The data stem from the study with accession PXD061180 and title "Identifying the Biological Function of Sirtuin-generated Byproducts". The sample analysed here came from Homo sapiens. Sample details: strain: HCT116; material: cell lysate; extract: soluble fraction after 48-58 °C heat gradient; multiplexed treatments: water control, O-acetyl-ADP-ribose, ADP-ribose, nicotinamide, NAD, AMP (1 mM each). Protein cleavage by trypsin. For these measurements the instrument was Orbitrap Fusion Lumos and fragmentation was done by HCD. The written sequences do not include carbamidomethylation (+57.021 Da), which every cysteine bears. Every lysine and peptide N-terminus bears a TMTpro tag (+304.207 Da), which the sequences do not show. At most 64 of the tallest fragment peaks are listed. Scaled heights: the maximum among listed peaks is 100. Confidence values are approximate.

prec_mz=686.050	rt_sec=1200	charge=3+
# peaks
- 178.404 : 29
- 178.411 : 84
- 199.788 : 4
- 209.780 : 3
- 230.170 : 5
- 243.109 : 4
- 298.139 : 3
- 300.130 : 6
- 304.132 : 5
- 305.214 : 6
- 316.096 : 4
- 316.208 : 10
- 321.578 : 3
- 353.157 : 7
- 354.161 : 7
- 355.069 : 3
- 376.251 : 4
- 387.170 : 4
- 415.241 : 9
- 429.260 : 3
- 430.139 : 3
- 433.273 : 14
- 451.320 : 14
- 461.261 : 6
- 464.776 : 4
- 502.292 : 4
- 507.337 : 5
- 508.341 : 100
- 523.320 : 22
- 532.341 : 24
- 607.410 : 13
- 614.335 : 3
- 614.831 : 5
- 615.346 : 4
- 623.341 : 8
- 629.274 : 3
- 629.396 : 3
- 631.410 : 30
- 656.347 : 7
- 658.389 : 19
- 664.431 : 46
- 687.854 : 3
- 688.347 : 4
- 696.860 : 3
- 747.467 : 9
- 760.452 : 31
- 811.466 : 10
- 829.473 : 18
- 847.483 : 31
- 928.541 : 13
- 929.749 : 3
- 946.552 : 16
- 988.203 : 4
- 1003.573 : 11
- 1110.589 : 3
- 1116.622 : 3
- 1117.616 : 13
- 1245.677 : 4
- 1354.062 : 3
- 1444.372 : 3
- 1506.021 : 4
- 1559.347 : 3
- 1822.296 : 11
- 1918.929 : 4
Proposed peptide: QVVESVGNQM[Oxidation]GVGK
Estimated probability: 0.99
Modified residues: oxidation on M10 | Matched intensity: 56% | Bonds covered: 13 of 13 | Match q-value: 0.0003 | Species: Homo sapiens | Neutral mass: 2055.128 Da
Fragment matches: 451.320: y1 | 508.341: y2 | 607.410: y3 | 664.431: y4 | 811.466: y5 | 1110.589: y8 | 433.273: b1 | 532.341: b2 | 631.410: b3 | 760.452: b4 | 847.483: b5 | 946.552: b6 | 1003.573: b7 | 1117.616: b8 | 1245.677: b9 | 747.467: y5-CH4SO | 829.473: b5-H2O | 928.541: b6-H2O | 243.109: int NQ | 300.130: int GNQ | 304.132: int M[Oxidation]GV | 305.214: tag ion